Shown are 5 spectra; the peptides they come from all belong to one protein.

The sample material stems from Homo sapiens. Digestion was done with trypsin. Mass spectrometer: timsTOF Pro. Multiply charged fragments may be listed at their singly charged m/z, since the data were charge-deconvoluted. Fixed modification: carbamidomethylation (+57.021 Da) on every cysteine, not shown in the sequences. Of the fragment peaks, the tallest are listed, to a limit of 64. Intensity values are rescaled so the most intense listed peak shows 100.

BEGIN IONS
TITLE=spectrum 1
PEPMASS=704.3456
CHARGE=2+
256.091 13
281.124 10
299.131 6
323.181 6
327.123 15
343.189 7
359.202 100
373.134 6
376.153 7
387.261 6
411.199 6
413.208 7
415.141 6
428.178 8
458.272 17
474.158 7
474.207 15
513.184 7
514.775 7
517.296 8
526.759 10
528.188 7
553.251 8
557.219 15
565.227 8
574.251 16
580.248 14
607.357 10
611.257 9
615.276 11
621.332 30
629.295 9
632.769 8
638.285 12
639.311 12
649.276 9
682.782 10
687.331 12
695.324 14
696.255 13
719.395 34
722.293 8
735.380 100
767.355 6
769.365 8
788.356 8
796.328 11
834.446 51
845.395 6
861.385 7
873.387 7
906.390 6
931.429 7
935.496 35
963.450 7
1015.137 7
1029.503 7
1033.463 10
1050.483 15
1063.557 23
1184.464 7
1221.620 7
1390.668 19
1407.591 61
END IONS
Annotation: 359.202: y3, 458.272: y4, 557.219: b6-NH3, 574.251: b6, 621.332: y5, 735.380: y6, 834.446: y7, 935.496: y8, 1063.557: y9, 1221.620: y11
Plausible peptides: {"ADGTQTVNYVPSR": "secure, 99%"}

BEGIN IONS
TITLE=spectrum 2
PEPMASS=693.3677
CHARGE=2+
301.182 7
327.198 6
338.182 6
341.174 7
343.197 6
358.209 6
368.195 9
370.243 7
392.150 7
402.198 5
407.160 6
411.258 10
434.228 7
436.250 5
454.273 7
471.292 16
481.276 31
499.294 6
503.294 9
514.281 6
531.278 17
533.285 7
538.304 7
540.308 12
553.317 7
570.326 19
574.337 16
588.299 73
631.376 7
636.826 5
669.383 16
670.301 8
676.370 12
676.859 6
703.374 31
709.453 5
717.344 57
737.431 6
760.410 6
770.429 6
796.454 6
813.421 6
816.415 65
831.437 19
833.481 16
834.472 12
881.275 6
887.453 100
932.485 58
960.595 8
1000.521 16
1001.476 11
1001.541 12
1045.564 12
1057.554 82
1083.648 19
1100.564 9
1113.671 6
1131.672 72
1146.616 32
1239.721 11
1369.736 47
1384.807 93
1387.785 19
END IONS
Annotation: 368.195: b5-H2O, 434.228: y4, 471.292: a6, 481.276: b6-H2O, 499.294: b6, 531.278: y5, 570.326: b7, 588.299: y6, 669.383: b8, 717.344: y7, 816.415: y8, 887.453: y9, 1000.521: y10, 1057.554: y11
Plausible peptides: {"TGGLGLAVEGPSEAK": "secure, 99%"}

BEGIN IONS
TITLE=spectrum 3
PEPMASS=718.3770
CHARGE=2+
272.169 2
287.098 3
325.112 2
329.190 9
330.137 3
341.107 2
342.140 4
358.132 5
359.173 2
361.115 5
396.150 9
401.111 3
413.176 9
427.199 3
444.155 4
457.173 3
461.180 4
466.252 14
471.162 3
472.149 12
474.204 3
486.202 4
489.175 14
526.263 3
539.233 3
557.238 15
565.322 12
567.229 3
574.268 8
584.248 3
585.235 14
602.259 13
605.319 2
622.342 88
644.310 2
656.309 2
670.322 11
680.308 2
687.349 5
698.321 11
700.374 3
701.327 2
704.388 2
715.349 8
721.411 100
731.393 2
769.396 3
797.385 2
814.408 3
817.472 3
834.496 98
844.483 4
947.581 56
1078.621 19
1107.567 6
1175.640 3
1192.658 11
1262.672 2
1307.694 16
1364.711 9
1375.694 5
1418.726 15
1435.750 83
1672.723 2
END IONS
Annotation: 272.169: y2, 287.098: internal-GN[+0.9840]N, 329.190: y3, 341.107: b4-NH3, 358.132: b4, 359.173: internal-NML, 461.180: a5, 466.252: y4, 471.162: b5-H2O, 472.149: b5-NH3, 474.204: internal-N[+0.9840]NML, 489.175: b5, 565.322: y5, 574.268: a6, 584.248: b6-H2O, 585.235: b6-NH3, 602.259: b6, 605.319: y6-NH3, 622.342: y6, 687.349: a7, 698.321: b7-NH3, 704.388: y7-NH3, 715.349: b7, 721.411: y7, 797.385: b8-NH3, 814.408: b8, 817.472: y8-NH3, 834.496: y8, 947.581: y9, 1078.621: y10, 1107.567: b11, 1175.640: y11-NH3, 1192.658: y11, 1307.694: y12, 1364.711: y13, 1435.750: prec
Plausible peptides: {"AGN[+0.9840]NMLLVGVHGPR": "secure, 98%"}

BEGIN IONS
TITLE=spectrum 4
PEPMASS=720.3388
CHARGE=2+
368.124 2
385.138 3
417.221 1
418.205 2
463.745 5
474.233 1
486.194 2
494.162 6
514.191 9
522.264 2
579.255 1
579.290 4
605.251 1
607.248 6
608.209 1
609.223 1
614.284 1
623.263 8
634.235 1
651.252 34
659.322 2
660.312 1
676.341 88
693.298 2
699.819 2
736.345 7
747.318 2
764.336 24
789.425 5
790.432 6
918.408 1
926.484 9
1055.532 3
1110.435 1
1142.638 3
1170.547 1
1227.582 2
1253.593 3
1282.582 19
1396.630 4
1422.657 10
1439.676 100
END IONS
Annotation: 417.221: y3-H2O, 418.205: y3-NH3, 463.745: y8(2+), 514.191: b4, 522.264: y4, 579.290: y5, 614.284: y11(2+), 651.252: b5, 659.322: y6-NH3, 676.341: y6, 736.345: a6, 764.336: b6, 789.425: y7, 918.408: b8, 926.484: y8, 1055.532: y9, 1170.547: y10, 1227.582: y11, 1439.676: prec
Plausible peptides: {"[+26.0157]-WGDEHIPGSPYR": "probable, 85%", "other": "outside chance, 15%"}

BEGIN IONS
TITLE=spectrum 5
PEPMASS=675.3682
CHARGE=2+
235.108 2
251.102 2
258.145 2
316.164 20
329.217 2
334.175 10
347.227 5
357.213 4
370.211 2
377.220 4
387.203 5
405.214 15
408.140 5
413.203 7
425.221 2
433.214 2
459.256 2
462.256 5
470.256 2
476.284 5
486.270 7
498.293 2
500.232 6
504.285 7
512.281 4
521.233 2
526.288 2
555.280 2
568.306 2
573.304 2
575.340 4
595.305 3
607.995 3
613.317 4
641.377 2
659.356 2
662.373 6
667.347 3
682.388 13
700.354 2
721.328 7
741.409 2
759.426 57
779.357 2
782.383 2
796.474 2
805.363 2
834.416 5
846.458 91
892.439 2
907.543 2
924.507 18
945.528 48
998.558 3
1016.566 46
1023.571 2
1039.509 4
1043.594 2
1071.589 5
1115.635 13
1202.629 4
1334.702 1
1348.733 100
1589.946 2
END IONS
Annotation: 235.108: b2, 258.145: internal-SVA, 316.164: b3-H2O, 329.217: y3-H2O, 334.175: b3, 347.227: y3, 357.213: internal-SVAV, 377.220: a4, 387.203: b4-H2O, 405.214: b4, 413.203: internal-PSLD, 462.256: y4, 476.284: a5, 486.270: b5-H2O, 504.285: b5, 526.288: internal-PSLDL, 573.304: b6-H2O, 575.340: y5, 613.317: internal-PSLDLS, 662.373: y6, 741.409: y7-H2O, 759.426: y7, 846.458: y8, 945.528: y9, 998.558: y10-H2O, 1016.566: y10, 1115.635: y11
Plausible peptides: {"FSVAVSPSLDLSK": "secure, 99%"}

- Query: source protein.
  Filamin-A (FLNA, P21333).